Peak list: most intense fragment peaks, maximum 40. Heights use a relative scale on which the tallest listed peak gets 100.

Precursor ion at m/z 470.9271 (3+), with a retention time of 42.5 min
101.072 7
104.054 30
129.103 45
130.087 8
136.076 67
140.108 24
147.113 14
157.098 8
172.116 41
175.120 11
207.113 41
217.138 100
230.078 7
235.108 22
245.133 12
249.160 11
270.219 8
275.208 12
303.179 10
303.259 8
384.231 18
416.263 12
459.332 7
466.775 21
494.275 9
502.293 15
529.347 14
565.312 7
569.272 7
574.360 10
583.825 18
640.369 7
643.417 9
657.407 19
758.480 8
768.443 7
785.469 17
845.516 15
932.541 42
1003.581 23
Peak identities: [(104.054, "Imm-M"), (129.103, "y1-H2O"), (130.087, "y1-NH3"), (136.076, "Imm-Y"), (147.113, "y1"), (207.113, "int. YA-CO"), (217.138, "a2"), (235.108, "int. YA"), (245.133, "b2"), (275.208, "y2"), (459.332, "y4"), (466.775, "y8++"), (502.293, "y9++"), (574.360, "y5"), (583.825, "y10++"), (640.369, "y11++"), (758.480, "y6"), (845.516, "y7"), (932.541, "y8"), (1003.581, "y9")]
Peptide call: MIYASSK(+56.03)DAIKK
Confidence: 0.90
Alternatives: none
Elemental formula: C63H107N15O19S
Calculated mass: 1409.7588 Da
Error: +0.4 ppm
Backbone bonds with an ion: 10 of 11
Measured neutral mass: 1409.759 Da

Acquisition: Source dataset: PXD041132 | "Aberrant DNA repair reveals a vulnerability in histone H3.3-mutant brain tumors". The sample was sourced from Homo sapiens. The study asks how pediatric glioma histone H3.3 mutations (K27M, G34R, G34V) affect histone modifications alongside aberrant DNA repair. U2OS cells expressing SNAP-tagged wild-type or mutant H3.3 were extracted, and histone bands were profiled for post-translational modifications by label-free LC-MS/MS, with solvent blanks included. Protein digestion was performed with trypsin. Instrument: Q Exactive HF; fragmentation: HCD.